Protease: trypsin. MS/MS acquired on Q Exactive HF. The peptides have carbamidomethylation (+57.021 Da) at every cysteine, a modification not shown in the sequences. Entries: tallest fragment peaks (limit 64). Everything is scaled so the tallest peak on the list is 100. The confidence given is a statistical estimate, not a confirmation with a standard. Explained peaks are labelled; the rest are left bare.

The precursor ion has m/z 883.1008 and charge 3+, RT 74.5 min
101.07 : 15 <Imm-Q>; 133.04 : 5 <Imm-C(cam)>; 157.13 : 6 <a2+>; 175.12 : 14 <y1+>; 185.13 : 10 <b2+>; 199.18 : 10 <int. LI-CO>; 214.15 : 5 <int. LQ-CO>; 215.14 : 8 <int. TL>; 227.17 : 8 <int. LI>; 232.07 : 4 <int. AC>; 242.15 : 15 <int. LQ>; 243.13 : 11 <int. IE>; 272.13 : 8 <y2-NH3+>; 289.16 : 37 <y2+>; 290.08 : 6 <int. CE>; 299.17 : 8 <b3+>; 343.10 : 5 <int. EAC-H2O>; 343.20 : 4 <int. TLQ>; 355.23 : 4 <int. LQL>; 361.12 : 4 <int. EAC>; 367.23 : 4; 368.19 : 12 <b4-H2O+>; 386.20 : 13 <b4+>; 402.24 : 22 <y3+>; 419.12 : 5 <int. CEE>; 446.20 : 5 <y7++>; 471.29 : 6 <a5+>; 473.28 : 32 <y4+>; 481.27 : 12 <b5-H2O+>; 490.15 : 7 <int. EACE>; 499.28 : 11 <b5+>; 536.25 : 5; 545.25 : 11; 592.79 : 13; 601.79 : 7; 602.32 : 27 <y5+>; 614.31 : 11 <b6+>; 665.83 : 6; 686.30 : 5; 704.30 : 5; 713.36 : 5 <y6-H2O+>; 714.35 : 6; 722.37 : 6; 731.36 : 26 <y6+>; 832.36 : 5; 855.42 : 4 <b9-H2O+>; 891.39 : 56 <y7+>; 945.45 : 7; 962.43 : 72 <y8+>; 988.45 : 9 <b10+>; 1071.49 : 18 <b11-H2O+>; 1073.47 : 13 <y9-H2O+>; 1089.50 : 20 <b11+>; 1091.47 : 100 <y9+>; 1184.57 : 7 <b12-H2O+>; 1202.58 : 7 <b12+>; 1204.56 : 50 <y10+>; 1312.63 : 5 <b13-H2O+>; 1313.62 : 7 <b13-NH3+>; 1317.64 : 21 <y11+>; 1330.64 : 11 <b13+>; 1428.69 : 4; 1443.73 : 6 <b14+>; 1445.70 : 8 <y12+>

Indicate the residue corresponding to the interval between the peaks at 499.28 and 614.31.
The observed gap, 115.03, agrees with the residue mass of aspartate (D), 115.03.

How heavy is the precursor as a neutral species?
2646.281 Da. Working: subtract the proton mass 1.00728 from the m/z, then multiply by 3.

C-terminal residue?
R, that is, arginine.

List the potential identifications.
LANSIDSTADTLQLIEACEEAINR
Confidence in the match: 0.99